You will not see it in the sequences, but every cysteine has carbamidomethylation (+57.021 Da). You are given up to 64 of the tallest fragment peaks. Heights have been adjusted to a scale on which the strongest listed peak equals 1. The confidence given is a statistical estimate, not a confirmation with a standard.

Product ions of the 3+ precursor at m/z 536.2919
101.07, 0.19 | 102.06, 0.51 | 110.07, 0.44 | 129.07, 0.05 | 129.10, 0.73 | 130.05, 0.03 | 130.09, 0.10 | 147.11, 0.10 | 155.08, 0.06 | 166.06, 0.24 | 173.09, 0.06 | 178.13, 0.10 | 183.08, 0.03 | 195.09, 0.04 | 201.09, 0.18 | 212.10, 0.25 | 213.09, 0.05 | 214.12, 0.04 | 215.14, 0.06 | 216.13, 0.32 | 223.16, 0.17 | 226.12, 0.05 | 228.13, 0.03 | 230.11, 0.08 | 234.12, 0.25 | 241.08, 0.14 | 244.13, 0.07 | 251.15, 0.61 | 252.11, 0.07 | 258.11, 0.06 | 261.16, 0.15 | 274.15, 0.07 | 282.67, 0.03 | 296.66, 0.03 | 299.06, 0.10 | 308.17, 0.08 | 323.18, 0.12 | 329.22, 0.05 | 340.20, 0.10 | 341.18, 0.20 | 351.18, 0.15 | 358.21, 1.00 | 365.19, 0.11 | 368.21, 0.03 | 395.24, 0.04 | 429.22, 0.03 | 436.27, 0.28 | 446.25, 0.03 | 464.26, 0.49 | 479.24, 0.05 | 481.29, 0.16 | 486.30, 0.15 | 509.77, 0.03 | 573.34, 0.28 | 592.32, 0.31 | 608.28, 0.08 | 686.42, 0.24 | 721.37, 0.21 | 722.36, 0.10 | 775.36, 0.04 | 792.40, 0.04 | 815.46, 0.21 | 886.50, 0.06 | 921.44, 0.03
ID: LHGGVQEAELSKPNK [99%]
Calculated monoisotopic mass: 1605.8475 Da; Matched intensity: 80%; Bonds covered: 13 of 14; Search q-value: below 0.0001; Protein: Formate--tetrahydrofolate ligase (fhs, A0AA87TF99); Observed mass: 1605.854 Da
Fragment annotation: y3 358.21, y1-H2O 129.10, b2 251.15, E immonium 102.06, b5 464.26, H immonium 110.07, internal SK 216.13, b6 592.32, y5 573.34, a5 436.27, internal PN 212.10, y6 686.42, b7 721.37, y7 815.46, y3-NH3 341.18, internal EA 201.09, a2 223.16, y4 486.30, y2 261.16, internal HGGV 351.18, b4 365.19, y1-NH3 130.09, b14-NH3++ 722.36, y3-H2O 340.20, y1 147.11, internal QE-CO 230.11, b3 308.17, y2-NH3 244.13, internal HGG 252.11, internal EA-CO 173.09, internal QE 258.11, y8 886.50, internal LSK 329.22, b8 792.40, internal HG 195.09, internal GGV 214.12, internal VQ 228.13, b9 921.44, b6++ 296.66, b5-H2O 446.25, internal EA-H2O 183.08

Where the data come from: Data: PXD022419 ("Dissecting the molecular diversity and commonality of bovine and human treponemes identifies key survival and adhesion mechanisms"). Sample details: material: cell pellet. The proteins had been digested by trypsin. The spectra were recorded on Q Exactive.